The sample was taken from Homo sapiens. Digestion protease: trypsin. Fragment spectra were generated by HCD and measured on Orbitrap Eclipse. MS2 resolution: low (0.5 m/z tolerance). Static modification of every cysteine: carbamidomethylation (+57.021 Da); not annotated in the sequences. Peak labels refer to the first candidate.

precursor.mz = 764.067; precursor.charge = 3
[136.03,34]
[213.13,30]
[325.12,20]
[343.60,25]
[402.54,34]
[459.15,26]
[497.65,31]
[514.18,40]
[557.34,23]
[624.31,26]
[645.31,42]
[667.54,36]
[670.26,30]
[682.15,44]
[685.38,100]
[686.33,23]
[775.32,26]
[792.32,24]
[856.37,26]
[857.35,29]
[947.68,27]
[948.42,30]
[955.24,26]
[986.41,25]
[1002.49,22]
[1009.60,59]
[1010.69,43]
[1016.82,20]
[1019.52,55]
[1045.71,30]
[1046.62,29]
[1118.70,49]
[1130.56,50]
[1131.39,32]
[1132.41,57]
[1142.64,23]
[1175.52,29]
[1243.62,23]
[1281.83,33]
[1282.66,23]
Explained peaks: y3 = 402.54; y6 = 685.38; y6^2+ = 343.60; y9 = 1009.60; b5 = 557.34; b9 = 1019.52; b10 = 1118.70; b11 = 1281.83; Y immonium = 136.03; y6 13C = 686.33; y9 13C = 1010.69; b11 13C = 1282.66
Suggested sequence: RLLSSGFEEVYPNLPADVQR
ID confidence: 90%
Chemical formula: C102H160N28O32
Intensity explained: 37%
Backbone bonds with an ion: 6 of 19
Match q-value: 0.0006
Order taken from the database: R1-S5, G6-E9, P12-L14, P15-D17, V18-R20